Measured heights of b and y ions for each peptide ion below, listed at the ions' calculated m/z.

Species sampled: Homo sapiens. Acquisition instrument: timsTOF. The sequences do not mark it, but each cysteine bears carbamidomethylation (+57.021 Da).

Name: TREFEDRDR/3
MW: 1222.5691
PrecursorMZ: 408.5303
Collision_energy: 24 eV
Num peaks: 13
258.156 42 b2
281.141 82 y4++
290.146 28 y2
345.662 42 y5++
387.199 96 b3
419.196 68 y6++
446.247 61 y3
467.723 89 b7++
483.717 84 y7++
525.236 62 b8++
534.267 72 b4
663.310 37 b5
778.337 100 b6

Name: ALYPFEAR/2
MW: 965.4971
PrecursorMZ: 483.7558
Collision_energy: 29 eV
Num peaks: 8
348.192 13 b3
375.199 30 y3
522.267 46 y4
592.313 10 b5
619.320 100 y5
721.356 4 b6
782.383 27 y6
895.467 12 y7

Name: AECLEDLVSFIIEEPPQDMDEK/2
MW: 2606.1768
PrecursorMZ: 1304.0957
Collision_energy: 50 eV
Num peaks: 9
637.250 71 y5
718.271 45 b6
831.355 67 b7
930.424 72 b8
959.414 50 y8
1088.456 94 y9
1164.524 41 b10
1217.499 100 y10
1330.583 70 y11

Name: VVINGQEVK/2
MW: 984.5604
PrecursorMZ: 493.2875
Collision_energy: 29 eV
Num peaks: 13
246.181 5 y2
312.228 2 b3
375.224 13 y3
426.271 2 b4
483.293 4 b5
503.282 2 y4
560.304 32 y5
611.351 4 b6
674.347 67 y6
740.394 2 b7
787.431 100 y7
839.462 2 b8
886.499 15 y8

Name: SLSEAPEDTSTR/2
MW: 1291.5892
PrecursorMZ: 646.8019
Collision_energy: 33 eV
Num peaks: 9
417.198 38 b4
464.246 9 y4
488.235 13 b5
579.273 17 y5
714.330 24 b7
805.369 100 y7
876.406 27 y8
1005.448 15 y9
1092.480 27 y10

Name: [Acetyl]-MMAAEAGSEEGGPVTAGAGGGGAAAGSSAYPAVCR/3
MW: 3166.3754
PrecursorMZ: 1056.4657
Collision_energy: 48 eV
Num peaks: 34
305.099 76 b2
335.150 46 y2
376.136 83 b3
434.218 39 y3
447.173 95 b4
576.216 63 b5
602.308 65 y5
647.253 100 b6
704.274 72 b7
726.338 90 y16++
765.371 31 y6
791.306 48 b8
836.408 25 y7
854.397 58 y20++
904.921 82 y21++
920.349 89 b9
923.440 48 y8
1010.472 63 y9
1031.492 44 y24++
1049.391 31 b10
1060.003 63 y25++
1067.494 45 y10
1106.413 20 b11
1124.524 58 y26++
1138.531 26 y11
1163.434 48 b12
1189.046 40 y27++
1209.568 22 y12
1232.562 57 y28++
1260.487 32 b13
1261.072 42 y29++
1280.605 52 y13
1296.591 51 y30++
1361.112 48 y31++

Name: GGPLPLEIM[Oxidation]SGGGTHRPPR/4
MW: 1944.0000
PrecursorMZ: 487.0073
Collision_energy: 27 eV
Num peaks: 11
325.187 72 b4
369.224 29 y3
422.240 75 b5
467.752 62 y9++
511.268 64 y10++
535.324 100 b6
584.786 75 y11++
641.328 61 y12++
664.366 47 b7
705.849 58 y13++
762.391 93 y14++

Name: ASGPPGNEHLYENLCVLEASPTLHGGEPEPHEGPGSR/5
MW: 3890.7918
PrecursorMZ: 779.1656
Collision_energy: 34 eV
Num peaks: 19
418.704 67 y8++
473.247 47 y5
531.752 36 y10++
581.268 54 b7
602.289 44 y6
624.784 51 y12++
653.295 32 y13++
683.805 77 b13++
740.347 51 b14++
820.362 63 b15++
869.896 61 b16++
877.416 92 y17++
920.932 51 y18++
956.451 100 y19++
990.960 66 b18++
1062.496 22 y10
1077.514 72 y21++
1305.582 46 y13
1322.627 19 b25++

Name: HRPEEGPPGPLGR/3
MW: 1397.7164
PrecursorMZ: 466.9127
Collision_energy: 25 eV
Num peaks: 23
294.167 10 b2
325.156 26 b5++
345.224 6 y3
347.206 16 y7++
353.667 18 b6++
375.716 15 y8++
391.220 19 b3
402.193 42 b7++
442.277 22 y4
450.720 16 b8++
479.230 6 b9++
499.299 16 y5
520.263 9 b4
553.285 23 y11++
596.352 100 y6
631.336 36 y12++
649.305 13 b5
693.404 16 y7
706.327 79 b6
750.426 14 y8
879.468 11 y9
957.454 7 b9
1008.511 6 y10

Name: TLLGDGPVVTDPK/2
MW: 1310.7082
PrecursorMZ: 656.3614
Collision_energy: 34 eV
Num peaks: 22
215.139 11 b2
244.166 50 y2
328.223 32 b3
359.193 15 y3
385.245 7 b4
460.240 43 y4
500.271 8 b5
557.293 3 b6
559.309 29 y5
654.346 6 b7
658.377 8 y6
753.414 11 b8
755.430 35 y7
812.451 62 y8
852.483 6 b9
927.478 39 y9
953.530 4 b10
984.500 100 y10
1068.557 6 b11
1097.584 85 y11
1165.610 4 b12
1210.668 2 y12